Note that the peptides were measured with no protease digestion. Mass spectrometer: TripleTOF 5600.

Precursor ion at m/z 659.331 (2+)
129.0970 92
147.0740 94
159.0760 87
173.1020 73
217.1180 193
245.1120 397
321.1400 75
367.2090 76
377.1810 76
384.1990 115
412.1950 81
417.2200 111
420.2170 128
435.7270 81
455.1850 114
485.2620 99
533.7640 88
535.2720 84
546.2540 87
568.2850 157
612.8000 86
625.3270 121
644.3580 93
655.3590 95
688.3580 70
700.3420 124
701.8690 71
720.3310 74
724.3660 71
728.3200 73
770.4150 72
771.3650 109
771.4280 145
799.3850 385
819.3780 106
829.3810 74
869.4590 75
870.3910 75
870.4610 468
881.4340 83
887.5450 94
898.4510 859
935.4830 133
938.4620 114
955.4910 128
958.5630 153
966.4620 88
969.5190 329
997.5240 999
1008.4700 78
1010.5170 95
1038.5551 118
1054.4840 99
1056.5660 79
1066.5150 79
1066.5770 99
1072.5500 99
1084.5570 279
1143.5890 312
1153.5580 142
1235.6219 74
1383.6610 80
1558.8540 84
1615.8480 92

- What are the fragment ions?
  147.07 = y2 +AG, 321.14 = y4 +SS, 420.22 = y5 +V, 412.20 = b4, 625.33 = b6 +GR, 728.32 = b7 +C, 799.39 = b8 +A, 898.45 = b9 +V, 997.52 = b10 +V, 1084.56 = b11 +S, 881.43 = b9-NH3, 1066.52 = b11-H2O, 533.76 = b11-H2O++, 1153.56 = b12-H2O, 612.80 = b13-H2O++, 700.34 = a7, 870.46 = a9, 969.52 = a10, 1056.57 = a11

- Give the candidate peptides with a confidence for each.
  {"AGPWGRCAVVSSAG": 0.99}

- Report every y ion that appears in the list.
  y2, y4 and y5.